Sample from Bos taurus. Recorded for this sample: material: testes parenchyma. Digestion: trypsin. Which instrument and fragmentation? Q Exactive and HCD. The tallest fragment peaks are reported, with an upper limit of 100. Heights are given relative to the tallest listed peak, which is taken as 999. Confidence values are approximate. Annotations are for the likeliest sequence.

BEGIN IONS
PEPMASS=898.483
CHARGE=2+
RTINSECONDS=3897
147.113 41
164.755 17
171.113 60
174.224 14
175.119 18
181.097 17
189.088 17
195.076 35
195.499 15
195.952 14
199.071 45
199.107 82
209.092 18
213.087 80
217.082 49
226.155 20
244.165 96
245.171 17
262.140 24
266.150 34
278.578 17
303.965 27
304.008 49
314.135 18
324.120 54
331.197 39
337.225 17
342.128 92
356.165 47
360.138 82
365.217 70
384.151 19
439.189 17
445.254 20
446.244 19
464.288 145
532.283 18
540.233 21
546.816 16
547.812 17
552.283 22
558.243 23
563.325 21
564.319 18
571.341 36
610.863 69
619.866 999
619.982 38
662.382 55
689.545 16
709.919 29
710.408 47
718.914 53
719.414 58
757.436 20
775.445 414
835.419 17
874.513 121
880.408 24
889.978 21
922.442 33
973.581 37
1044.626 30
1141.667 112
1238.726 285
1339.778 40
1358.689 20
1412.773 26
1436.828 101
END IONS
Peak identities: y1 (147.113) | y2 (244.165) | y3 (331.197) | y7 (775.445) | y8 (874.513) | y9 (973.581) | y10 (1044.626) | y11 (1141.667) | y11^2 (571.341) | y12 (1238.726) | y12^2 (619.866) | y13 (1339.778) | y14 (1436.828) | y14^2 (718.914) | b3 (360.138) | b5 (558.243) | b9 (922.442) | y2-18 (226.155) | y5-18 (563.325) | y5-17 (564.319) | y7-18 (757.436) | y12-18^2 (610.863) | y14-18^2 (709.919) | y14-17^2 (710.408) | b2-18 (213.087) | b3-18 (342.128) | b4-18 (439.189) | b5-18 (540.233) | precursor-17^2 (889.978) | AV internal (171.113) | PT-18 internal (181.097) | SE-28 internal (189.088) | SE-18 internal (199.071) | PT internal (199.107) | SE internal (217.082) | PPA internal (266.150) | SEP internal (314.135) | PPAV internal (365.217) | PPLH internal (445.254) | PPAVV internal (464.288) | y14^2 13C (719.414)
Peptide call: [Acetyl]-TSEPTPPAVVPPLHSPK
ID confidence: 99%
Runners-up: nothing close
Molecular formula: C82H130N20O25
Calculated monoisotopic mass: 1794.9516 Da
Explained intensity: 84%
Backbone bonds with an ion: 11 of 16
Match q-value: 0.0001
Protein match: Cold shock domain containing C2 (CSDC2, A0AAA9TZN6)
Protein's organism: Bos taurus
Measured neutral mass: 1794.951 Da